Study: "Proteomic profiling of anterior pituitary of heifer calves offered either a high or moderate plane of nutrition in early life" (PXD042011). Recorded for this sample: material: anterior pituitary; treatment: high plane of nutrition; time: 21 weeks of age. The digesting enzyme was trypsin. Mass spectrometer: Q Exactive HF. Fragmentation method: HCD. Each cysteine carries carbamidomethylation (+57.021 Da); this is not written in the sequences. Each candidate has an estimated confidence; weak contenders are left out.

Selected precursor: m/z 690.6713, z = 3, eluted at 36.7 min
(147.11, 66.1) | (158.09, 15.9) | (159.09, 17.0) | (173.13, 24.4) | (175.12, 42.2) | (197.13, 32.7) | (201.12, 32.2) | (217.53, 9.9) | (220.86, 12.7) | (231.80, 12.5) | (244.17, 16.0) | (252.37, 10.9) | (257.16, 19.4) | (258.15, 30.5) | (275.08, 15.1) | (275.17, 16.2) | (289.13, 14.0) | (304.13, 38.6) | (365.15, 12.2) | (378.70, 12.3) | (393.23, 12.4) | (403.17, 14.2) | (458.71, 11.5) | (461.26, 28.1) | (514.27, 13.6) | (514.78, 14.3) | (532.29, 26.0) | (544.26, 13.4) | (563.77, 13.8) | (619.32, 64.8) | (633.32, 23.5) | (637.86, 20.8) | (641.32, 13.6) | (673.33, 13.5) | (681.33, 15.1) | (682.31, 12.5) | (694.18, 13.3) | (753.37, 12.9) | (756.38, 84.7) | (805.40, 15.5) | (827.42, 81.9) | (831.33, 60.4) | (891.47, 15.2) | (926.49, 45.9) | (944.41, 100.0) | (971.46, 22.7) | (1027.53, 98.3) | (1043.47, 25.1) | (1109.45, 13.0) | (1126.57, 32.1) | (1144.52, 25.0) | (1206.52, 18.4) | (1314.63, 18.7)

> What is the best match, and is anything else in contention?
1. KCGGPGCGGLVTVAHSAWQK, near certain

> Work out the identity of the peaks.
[(147.11, "y1+"), (159.09, "W immonium"), (173.13, "int. VT-CO"), (201.12, "int. VT"), (257.16, "y2-H2O+"), (258.15, "y2-NH3+"), (275.08, "int. CGG"), (275.17, "y2+"), (289.13, "b2+"), (378.70, "y6++"), (403.17, "b4+"), (461.26, "y3+"), (514.27, "y9++"), (532.29, "y4+"), (563.77, "b12-H2O++"), (619.32, "y5+"), (756.38, "y6+"), (827.42, "y7+"), (831.33, "b9+"), (926.49, "y8+"), (944.41, "b10+"), (971.46, "y19++"), (1027.53, "y9+"), (1043.47, "b11+"), (1144.52, "b12+"), (1314.63, "b14+")]

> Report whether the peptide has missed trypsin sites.
Missed after K1; count 1.